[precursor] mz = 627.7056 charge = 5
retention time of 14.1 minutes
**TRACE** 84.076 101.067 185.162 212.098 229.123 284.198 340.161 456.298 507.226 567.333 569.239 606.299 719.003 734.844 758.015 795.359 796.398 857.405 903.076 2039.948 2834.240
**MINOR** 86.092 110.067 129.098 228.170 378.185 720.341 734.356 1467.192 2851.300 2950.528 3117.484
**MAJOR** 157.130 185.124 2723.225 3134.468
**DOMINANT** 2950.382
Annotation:
101.067  y2-NH3^2
228.170  internal-VK
229.123  internal-VE
284.198  b3
340.161  internal-PNQ
378.185  y3
507.226  y4
569.239  internal-PNQND
606.299  y5
719.003  y19^3
720.341  y6
795.359  y21^3
857.405  y7
1467.192  y26-NH3^2
2039.948  y18
2723.225  y24
2834.240  y25-NH3
2851.300  y25
2950.382  y26
3134.468  parent
Rank 1: AIVKPNQNDDTSQHSSGQLEQHNVEC[+57.0215]AK
Probability correct: 0.90
Modifications: carbamidomethylation on C26
Theoretical neutral mass: 3133.4483 Da
Mass error: +13.8 ppm
Intensity explained: 61%
Order taken from the database: A1-I2, P5-Q7, N8-D9, T11-Q21, C26-K28

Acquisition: organism=Schistosoma haematobium. First in-depth proteomic characterisation of Schistosoma haematobium extracts that interact with the host: adult excretory/secretory products, adult tegument, egg excretory/secretory products and soluble egg antigens. Adult ES, tegument and egg ES were fractionated by OFFGEL electrophoresis into 24 fractions per replicate, while soluble egg antigen samples were digested in solution; numbers of replicates differ between extracts. Recorded for this sample: run type: fraction series; strain: Egyptian strain; extract: OFFGEL fraction, trypsin digest; fraction: 9. Protease for the digest: trypsin. Source instrument: TripleTOF 5600.